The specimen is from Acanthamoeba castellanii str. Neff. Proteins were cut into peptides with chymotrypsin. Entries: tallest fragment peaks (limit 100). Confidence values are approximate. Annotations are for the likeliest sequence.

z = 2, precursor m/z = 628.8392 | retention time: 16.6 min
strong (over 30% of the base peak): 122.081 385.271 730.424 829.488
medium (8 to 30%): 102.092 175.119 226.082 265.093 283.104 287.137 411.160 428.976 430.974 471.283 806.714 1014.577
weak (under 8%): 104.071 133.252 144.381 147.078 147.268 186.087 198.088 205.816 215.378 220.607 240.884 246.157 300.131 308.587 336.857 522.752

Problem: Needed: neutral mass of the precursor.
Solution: First m/z − 1.00728, then × 2: 1255.664 Da.

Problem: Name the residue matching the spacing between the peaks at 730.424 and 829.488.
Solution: gap=99.064; residue=valine (V); residue mass=99.068

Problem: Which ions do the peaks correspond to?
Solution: y1 +R = 175.119, y2 +A = 246.157, y7 = 730.424, y8 +V = 829.488, y10 +GQ = 1014.577, b3 +QNG = 300.131, b2-NH3 = 226.082, b3-NH3 = 283.104, b4-NH3 = 411.160, internal-GQ = 186.087, internal-TGQ = 287.137

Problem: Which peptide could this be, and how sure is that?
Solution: QNGQVTGQVVAR
Confidence in the match: confident
Runners-up: none in contention

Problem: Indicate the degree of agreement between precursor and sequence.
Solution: Error in ppm: +0.4 (calculated m/z 628.8389).

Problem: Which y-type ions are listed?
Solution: y1, y2, y7, y8 and y10.

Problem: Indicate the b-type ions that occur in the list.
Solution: b3.